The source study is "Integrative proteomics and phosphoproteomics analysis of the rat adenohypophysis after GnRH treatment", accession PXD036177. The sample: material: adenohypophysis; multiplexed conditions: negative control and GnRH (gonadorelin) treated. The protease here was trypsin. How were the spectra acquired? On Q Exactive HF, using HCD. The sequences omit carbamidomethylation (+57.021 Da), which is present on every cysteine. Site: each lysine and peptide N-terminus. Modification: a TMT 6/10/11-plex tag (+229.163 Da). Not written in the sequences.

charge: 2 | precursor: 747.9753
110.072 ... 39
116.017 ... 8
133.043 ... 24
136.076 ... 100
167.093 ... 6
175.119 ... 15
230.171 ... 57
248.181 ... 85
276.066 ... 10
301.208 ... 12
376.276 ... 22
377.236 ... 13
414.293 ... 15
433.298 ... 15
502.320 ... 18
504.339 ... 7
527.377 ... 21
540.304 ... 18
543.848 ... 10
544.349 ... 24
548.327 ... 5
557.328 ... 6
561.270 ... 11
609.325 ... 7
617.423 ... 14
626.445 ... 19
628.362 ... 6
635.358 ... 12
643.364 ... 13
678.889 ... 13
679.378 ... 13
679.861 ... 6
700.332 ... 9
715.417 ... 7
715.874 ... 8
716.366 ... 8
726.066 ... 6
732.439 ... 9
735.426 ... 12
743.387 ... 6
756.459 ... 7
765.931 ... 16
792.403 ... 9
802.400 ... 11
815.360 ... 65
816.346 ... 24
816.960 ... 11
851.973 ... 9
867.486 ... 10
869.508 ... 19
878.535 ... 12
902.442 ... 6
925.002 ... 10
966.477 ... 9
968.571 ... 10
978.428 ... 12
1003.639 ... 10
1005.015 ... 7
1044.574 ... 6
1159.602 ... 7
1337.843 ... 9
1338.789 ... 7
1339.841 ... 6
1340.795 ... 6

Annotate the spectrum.
376.276 y1, 504.339 y2, 617.423 y3, 732.439 y4, 869.508 y5, 968.571 y6, 301.208 b1, 414.293 b2, 527.377 b3, 626.445 b4, 878.535 b6, 715.417 y4-17, 110.072 imm. H, 230.171 whole tag

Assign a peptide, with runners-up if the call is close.
ALLVHDLQK
Probability: 99%